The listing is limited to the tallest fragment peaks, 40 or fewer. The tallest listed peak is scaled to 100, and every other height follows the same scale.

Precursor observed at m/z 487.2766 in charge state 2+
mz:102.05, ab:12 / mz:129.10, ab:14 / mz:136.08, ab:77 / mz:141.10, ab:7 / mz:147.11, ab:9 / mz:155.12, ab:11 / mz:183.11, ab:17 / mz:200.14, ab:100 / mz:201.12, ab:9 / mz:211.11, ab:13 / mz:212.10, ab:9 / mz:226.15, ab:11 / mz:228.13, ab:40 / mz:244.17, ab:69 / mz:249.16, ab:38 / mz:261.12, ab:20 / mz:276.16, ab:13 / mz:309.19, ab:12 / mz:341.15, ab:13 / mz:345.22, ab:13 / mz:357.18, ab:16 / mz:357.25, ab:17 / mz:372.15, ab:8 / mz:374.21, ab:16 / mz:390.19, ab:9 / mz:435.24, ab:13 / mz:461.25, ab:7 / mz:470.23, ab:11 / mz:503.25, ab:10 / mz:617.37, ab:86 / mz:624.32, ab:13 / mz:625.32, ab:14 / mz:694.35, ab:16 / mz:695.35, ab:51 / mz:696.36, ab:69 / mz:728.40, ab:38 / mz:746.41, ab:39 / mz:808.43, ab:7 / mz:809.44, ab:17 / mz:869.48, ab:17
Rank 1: NLEPYLPK
Confidence in the match: 0.90
Next best: none
PTMs: none | Intensity explained: 61% | Cleavages seen: 5 of 7 | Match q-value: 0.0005
Fragment annotation: 102.05 (E immonium); 129.10 (y(1)-H2O); 136.08 (Y immonium); 147.11 (y(1)); 200.14 (a(2)); 211.11 (b(2)-NH3); 226.15 (y(2)-H2O); 228.13 (b(2)); 244.17 (y(2)); 261.12 (PY internal); 309.19 (y(5)^2+); 357.18 (b(3)); 357.25 (y(3)); 374.21 (PYL internal); 503.25 (LEPY internal); 617.37 (y(5)); 728.40 (y(6)-H2O); 746.41 (y(6))

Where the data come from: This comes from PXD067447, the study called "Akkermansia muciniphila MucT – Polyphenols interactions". Species sampled: Akkermansia muciniphila ATCC BAA-835. Experimental condition: strain: MucT (ATCC BAA-835); material: cells; medium: basal medium; treatment: vehicle control; time: 12 h. The protein sample was treated with trypsin for digestion. Which instrument and fragmentation? Orbitrap Exploris 480 and HCD.